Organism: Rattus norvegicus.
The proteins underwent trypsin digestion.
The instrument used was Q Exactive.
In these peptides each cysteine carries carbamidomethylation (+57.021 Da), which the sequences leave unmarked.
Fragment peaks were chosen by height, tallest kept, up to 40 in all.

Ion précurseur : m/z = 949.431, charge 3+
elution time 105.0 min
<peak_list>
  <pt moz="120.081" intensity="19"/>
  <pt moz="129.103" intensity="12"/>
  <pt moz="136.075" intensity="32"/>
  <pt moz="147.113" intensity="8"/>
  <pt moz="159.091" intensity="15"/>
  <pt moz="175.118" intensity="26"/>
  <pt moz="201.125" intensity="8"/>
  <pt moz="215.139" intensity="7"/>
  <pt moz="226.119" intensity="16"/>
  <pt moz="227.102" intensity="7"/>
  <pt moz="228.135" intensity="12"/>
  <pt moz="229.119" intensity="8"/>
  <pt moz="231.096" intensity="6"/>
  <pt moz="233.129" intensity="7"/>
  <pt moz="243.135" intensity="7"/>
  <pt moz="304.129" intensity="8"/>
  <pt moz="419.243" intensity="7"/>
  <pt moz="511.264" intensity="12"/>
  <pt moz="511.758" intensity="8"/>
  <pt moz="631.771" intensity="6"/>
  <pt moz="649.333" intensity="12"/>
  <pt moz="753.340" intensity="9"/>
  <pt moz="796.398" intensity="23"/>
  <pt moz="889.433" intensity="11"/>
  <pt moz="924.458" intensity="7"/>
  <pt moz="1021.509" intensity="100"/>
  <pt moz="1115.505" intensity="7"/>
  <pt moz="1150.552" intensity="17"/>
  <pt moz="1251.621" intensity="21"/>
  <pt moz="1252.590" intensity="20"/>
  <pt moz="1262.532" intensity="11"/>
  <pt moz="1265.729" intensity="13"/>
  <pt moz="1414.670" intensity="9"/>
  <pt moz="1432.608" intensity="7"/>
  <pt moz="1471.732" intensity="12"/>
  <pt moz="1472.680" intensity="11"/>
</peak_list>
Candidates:
1. LDWSHNFTNM(ox)LGYTEPQFTELMR [99%]
Calculated monoisotopic mass: 2845.2840 Da
Order not fixed by the main ion series: L1-D2, W3-N6, F7-N9, L11-G12, T19-E20, L21-M22
Explained peaks: 120.081 -> F immonium, 136.075 -> Y immonium, 159.091 -> W immonium, 175.118 -> y1, 201.125 -> a2, 215.139 -> internal-EL-28, 226.119 -> internal-PQ, 227.102 -> internal-EP, 229.119 -> b2, 231.096 -> internal-TE, 243.135 -> internal-EL, 419.243 -> y3, 511.264 -> y8^2+, 631.771 -> b10^2+, 649.333 -> y5, 753.340 -> b6, 796.398 -> y6, 924.458 -> y7, 1021.509 -> y8, 1115.505 -> b9, 1150.552 -> y9, 1251.621 -> y10, 1262.532 -> b10, 1414.670 -> y11, 1432.608 -> b12